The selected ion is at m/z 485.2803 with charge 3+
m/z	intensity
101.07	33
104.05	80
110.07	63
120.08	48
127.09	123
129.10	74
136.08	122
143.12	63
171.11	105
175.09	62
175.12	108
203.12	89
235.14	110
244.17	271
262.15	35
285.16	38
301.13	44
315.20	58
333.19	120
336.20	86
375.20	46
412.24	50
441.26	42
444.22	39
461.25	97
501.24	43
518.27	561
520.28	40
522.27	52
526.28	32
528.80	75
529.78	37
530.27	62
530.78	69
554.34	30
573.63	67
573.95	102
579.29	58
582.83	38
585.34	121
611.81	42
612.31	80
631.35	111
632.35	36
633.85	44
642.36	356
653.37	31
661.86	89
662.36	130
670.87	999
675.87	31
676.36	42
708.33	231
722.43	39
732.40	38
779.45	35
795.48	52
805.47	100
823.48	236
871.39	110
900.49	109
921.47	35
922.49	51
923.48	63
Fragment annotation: y1 (175.12), y2 (262.15), y3 (333.19), y4 (461.25), y5 (518.27), y6 (631.35), y7 (732.40), y9 (900.49), y10²⁺ (528.80), y11²⁺ (585.34), y12²⁺ (642.36), y13²⁺ (670.87), b2 (171.11), b3 (285.16), b5 (554.34), b7 (722.43), b8 (823.48), b8²⁺ (412.24), y4-NH3 (444.22), y5-NH3 (501.24), y10-NH3²⁺ (520.28), y12-NH3²⁺ (633.85), y13-NH3²⁺ (662.36), b8-H2O (805.47), a2 (143.12), a8 (795.48), GNIR internal (441.26), Q immonium (101.07)
Putative IDs:
- LGNIRPATIGQASR [99%]
Modified residues: none; Formula: C61H108N22O19; Error: +2.0 ppm; Intensity explained: 59%; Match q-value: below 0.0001; Protein: tRNA uridine 5-carboxymethylaminomethyl modification enzyme MnmG (mnmG, B2UQB0); Residues: 591-604

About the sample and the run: In terms of species, the sample is from Akkermansia muciniphila ATCC BAA-835. Sample details: strain: MucT (ATCC BAA-835); material: cells; medium: basal medium; treatment: vehicle control; time: 12 h. Digestion enzyme: trypsin. Note that the data were acquired on Orbitrap Exploris 480 with HCD fragmentation.